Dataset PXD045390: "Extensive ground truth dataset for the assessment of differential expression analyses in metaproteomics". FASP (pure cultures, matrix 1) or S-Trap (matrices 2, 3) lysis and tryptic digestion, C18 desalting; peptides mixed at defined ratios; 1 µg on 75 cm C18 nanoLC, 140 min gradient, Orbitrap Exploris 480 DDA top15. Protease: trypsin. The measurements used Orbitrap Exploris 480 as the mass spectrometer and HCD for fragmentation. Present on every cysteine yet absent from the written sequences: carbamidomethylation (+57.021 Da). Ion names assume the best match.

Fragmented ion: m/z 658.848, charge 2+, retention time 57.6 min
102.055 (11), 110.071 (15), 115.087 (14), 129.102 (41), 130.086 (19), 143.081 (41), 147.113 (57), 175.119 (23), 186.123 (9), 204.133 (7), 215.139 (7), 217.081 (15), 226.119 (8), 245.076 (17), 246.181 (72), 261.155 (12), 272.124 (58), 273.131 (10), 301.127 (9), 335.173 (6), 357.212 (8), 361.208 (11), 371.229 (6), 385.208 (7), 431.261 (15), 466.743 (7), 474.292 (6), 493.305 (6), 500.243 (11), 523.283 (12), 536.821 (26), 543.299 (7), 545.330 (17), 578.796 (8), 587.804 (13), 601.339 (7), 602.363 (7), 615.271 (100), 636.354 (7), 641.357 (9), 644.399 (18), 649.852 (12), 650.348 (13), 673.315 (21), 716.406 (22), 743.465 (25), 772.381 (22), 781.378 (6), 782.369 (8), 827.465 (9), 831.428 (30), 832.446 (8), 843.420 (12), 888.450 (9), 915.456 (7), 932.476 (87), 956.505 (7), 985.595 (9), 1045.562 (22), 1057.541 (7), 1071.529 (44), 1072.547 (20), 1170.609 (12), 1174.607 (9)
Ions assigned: y1 +R at 175.119; y5 at 602.363; y6 +N at 716.406; y7 +D at 831.428; y8 +T at 932.476; y8++ at 466.743; y9 +I at 1045.562; y9++ at 523.283; y10 +E at 1174.607; y10++ at 587.804; b2 +AA at 143.081; b3 +E at 272.124; b4 +I at 385.208; y8-NH3 at 915.456; y10-H2O++ at 578.796; a2 at 115.087; a4 at 357.212; internal EIK at 371.229; imm. E at 102.055
Assignment: AAEITDNGEIKR
Match confidence: 99%
Modified residues: none
Intensity explained: 33%
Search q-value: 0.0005
Cleavage: one end was not made by the enzyme